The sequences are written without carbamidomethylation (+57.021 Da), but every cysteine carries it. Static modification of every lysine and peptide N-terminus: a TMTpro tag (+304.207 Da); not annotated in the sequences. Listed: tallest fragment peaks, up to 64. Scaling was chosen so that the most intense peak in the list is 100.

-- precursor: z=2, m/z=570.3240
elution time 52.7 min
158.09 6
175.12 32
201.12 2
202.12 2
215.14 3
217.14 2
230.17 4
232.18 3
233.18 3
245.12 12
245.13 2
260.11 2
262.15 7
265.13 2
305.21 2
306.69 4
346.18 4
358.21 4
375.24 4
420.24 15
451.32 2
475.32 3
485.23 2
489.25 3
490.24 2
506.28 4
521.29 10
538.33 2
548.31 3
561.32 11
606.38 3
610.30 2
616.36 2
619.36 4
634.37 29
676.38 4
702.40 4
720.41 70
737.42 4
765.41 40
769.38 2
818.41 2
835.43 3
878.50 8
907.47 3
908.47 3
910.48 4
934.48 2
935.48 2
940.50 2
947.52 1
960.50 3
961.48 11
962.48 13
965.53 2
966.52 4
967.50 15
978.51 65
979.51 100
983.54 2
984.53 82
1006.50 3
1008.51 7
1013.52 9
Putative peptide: DTLMISR
Match probability: 99%
Modifications: only the fixed ones | Molecular formula: C42[13C]7H87N11[15N]2O15S | Theoretical neutral mass: 1138.6341 Da | Explained intensity: 43% | Backbone bonds with an ion: 6 of 6 | Order taken from the database: none
Fragment assignments: y1 (175.12), y2 (262.15), y3 (375.24), y4 (506.28), y5 (619.36), y6 (720.41), b1 (420.24), b2 (521.29), b3 (634.37), b4 (765.41), b5 (878.50), b6 (965.53), y1-17 (158.09), y2-17 (245.12), y3-17 (358.21), y4-17 (489.25), y6-18 (702.40), b3-18 (616.36), b6-18 (947.52), a3 (606.38), a4 (737.42), precursor-18(2+) (561.32), internal-IS (201.12), internal-TL (215.14), internal-LM-28 (217.14), internal-LM (245.13), internal-TLM (346.18), whole tag (305.21)

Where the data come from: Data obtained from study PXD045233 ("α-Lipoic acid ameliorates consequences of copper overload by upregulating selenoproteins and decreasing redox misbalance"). The sample was obtained from Mus musculus. enzyme=trypsin. Fragmentation was done with HCD.